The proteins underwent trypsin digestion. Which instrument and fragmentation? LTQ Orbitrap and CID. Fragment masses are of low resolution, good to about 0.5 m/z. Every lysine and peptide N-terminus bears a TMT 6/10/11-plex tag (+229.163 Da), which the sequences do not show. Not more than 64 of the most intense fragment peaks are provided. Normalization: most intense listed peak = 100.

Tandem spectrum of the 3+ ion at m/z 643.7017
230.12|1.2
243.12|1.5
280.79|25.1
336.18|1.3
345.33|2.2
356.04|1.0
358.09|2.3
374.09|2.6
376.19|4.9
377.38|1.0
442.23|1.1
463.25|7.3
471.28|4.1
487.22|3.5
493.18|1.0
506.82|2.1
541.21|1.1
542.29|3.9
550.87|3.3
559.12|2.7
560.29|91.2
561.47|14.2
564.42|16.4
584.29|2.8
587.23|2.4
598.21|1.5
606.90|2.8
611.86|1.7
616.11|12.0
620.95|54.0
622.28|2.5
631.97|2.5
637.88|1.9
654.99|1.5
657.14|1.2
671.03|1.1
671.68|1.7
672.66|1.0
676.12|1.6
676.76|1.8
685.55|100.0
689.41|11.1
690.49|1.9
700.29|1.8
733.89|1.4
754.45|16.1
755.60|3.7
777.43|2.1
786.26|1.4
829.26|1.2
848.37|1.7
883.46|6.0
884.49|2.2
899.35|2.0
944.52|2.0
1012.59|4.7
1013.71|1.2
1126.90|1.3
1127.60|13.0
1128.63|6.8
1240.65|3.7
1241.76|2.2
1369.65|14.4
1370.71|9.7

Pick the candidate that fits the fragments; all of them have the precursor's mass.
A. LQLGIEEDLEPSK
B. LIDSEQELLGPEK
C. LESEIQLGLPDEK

LQLGIEEDLEPSK, choice A. In terms of matched b and y ions, the counts are 14 for A, 1 for B and 8 for C.

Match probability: 99%
Fragment annotation: 685.55 = b10++, 560.29 = y3, 620.95 = b9++, 280.79 = y3++, 564.42 = b8++, 754.45 = b5, 1369.65 = b10, 561.47 = y3 isotope, 1127.60 = b8, 689.41 = y4, 1370.71 = b10 isotope, 463.25 = y2, 1128.63 = b8 isotope, 883.46 = b6, 376.19 = y1, 1012.59 = b7, 471.28 = b2, 542.29 = y3-H2O, 1240.65 = b9, 755.60 = b5 isotope, 584.29 = b3, 884.49 = b6 isotope, 345.33 = y4++, 1241.76 = b9 isotope, 777.43 = b12++, 506.82 = b7++, 899.35 = y6-H2O, 690.49 = y4 isotope, 1013.71 = b7 isotope, 377.38 = y1 isotope